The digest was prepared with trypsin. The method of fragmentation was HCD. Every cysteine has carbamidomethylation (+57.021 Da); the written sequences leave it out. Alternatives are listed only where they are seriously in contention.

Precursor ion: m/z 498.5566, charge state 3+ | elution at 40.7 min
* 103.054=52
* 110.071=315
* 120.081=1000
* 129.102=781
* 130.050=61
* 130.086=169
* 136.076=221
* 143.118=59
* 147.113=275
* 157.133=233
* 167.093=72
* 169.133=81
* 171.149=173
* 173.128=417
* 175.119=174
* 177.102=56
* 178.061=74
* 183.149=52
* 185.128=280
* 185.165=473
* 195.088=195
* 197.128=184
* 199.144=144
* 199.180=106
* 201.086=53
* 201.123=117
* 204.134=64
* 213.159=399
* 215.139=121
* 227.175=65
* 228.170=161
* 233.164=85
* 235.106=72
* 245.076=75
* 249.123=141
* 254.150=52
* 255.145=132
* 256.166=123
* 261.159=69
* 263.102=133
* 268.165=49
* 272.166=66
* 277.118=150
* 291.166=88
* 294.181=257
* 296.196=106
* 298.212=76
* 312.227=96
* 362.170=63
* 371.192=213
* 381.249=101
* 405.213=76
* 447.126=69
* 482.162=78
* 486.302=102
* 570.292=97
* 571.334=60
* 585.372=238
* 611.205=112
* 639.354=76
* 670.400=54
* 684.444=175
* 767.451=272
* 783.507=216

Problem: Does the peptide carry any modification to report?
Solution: Modifications to report: none.

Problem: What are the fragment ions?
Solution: 147.113 (y1); 294.181 (y2); 570.292 (y4); 195.088 (b2); 482.162 (b5); 611.205 (b6); 129.102 (y1-H2O); 130.086 (y1-NH3); 405.213 (y3-H2O); 167.093 (a2); 110.071 (immonium H); 120.081 (immonium F)

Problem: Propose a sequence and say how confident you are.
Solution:
- GHGDDEAELFEFK, confident, 99%
Another precursor seems to contribute: LVVVVITPR (2+), giving 175.119 (y1); 213.159 (b2); 312.227 (b3); 486.302 (y4); 585.372 (y5); 684.444 (y6); 783.507 (y7)